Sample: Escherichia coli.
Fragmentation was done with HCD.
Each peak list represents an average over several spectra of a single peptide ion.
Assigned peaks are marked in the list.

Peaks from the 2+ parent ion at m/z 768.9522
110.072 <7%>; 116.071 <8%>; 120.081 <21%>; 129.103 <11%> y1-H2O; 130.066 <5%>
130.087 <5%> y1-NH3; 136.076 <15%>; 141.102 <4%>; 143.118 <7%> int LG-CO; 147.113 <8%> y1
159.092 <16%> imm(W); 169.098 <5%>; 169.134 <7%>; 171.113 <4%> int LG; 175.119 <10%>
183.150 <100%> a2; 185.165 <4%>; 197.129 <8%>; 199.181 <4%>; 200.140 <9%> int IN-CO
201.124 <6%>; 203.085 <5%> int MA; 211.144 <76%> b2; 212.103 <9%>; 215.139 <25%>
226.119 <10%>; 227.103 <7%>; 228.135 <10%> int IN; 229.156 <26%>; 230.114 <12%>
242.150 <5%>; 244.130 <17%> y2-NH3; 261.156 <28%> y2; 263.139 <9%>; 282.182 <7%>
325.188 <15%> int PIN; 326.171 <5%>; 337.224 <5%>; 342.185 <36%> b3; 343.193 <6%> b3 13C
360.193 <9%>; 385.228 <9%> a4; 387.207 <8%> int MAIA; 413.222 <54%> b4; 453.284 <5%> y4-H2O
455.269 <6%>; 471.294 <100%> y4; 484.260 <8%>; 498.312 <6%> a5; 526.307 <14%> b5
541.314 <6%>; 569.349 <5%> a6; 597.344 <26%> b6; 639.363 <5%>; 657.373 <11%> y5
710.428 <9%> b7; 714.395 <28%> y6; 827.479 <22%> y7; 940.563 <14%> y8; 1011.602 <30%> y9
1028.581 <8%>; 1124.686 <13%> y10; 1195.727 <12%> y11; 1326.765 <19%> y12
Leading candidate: PIMAIAILGWPINK (prob. 99%)
Mods: none
Calculated monoisotopic mass: 1535.8898 Da
Matched intensity: 74%
Bond coverage: 11 of 13
Protein match: Selenide, water dikinase (selD, P16456)
Residues: 99-112